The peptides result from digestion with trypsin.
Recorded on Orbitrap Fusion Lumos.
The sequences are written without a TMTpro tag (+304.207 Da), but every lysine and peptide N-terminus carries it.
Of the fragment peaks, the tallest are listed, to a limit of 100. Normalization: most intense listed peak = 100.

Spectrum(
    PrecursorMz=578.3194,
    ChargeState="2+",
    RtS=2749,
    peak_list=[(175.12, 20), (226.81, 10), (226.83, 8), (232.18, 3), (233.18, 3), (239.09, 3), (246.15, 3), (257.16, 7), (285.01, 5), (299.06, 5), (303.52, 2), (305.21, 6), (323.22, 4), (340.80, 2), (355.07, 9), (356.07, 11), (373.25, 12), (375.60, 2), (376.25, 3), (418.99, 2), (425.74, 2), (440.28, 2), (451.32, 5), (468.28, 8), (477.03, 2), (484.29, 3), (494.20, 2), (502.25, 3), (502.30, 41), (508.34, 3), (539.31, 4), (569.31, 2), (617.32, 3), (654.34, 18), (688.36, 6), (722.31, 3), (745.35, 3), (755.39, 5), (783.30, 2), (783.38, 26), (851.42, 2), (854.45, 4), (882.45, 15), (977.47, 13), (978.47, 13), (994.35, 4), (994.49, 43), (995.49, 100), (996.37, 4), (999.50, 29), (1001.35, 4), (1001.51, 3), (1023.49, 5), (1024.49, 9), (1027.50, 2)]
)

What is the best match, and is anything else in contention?
YADEVVR 99%

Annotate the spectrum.
502.30: y4, 783.38: b4, 175.12: y1, 654.34: b3, 882.45: b5, 373.25: y3, 468.28: b1, 257.16: y2-NH3, 305.21: intact tag, 688.36: y6, 755.39: a4, 854.45: a5, 539.31: b2, 484.29: y4-H2O, 617.32: y5, 440.28: a1, 569.31: prec-H2O²⁺

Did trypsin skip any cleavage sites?
There are none.

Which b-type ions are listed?
b1, b2, b3, b4 and b5.

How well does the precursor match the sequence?
Taking 578.3201 as the calculated m/z, the error equals -1.2 ppm.

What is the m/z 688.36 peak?
mz=688.36; ion=y6; description=the last 6 residues (ADEVVR), charge 1+